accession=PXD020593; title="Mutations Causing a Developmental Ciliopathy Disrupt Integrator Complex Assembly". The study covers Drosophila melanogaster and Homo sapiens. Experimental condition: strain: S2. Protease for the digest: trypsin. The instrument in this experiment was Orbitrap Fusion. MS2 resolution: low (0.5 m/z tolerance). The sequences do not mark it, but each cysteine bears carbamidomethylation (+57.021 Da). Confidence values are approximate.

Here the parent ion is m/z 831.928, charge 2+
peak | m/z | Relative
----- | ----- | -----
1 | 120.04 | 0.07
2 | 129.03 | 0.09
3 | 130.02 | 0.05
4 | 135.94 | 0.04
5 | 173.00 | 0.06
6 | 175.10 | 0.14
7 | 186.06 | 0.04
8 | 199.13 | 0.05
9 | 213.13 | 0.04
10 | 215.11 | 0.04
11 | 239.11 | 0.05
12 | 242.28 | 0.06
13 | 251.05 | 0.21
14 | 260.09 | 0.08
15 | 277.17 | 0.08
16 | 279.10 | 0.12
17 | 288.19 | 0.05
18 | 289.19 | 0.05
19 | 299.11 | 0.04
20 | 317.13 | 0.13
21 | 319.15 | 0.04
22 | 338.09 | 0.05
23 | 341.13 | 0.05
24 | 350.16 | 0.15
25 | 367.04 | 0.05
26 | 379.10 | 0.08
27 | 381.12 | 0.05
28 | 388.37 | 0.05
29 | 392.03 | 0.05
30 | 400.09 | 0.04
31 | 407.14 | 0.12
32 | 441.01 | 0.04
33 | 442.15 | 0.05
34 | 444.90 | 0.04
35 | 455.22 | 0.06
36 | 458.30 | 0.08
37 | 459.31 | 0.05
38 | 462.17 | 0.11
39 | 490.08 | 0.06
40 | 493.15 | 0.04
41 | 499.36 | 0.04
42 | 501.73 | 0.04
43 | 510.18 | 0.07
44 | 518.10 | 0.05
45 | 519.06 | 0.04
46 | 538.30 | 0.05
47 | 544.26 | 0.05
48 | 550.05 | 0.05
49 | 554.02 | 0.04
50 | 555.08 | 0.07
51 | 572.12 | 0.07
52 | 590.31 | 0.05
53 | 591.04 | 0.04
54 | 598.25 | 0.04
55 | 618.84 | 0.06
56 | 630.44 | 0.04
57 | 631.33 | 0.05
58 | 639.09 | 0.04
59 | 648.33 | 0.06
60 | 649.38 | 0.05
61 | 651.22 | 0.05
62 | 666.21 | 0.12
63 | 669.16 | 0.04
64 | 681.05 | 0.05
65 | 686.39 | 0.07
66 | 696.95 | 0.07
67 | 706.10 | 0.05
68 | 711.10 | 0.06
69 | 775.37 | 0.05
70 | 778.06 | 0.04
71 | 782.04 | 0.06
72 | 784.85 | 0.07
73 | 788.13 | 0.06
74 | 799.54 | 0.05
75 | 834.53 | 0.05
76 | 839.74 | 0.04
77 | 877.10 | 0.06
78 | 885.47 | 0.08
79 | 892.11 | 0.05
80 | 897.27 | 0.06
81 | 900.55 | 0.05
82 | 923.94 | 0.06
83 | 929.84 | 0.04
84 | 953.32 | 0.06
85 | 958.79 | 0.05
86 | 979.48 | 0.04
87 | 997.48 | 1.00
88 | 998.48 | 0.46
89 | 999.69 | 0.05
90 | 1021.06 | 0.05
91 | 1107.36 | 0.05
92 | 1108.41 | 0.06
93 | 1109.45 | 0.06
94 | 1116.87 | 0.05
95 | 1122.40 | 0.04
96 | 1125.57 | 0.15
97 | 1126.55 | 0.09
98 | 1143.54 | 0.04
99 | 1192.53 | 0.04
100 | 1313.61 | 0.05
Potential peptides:
1. MFAGMQPTLNNAVLR	near certain
Molecular formula: C72H119N21O20S2
Monoisotopic mass: 1661.8382 Da
Intensity explained: 42%
Bonds covered: 11 of 14
Taxon: Drosophila melanogaster
Neutral mass: 1661.841 Da
Residues whose order the peaks leave open: M1-F2, A12-V13
What each peak is:
y1 175.10
y2 288.19
y4 458.30
y6 686.39
y7 799.54
y8 900.55
y9 997.48
y10 1125.57
y12 1313.61
b2 279.10
b3 350.16
b4 407.14
b5 538.30
b6 666.21
a2 251.05
a4 379.10
a5 510.18
imm. F 120.04
y9 iso1 998.48
y10 iso1 1126.55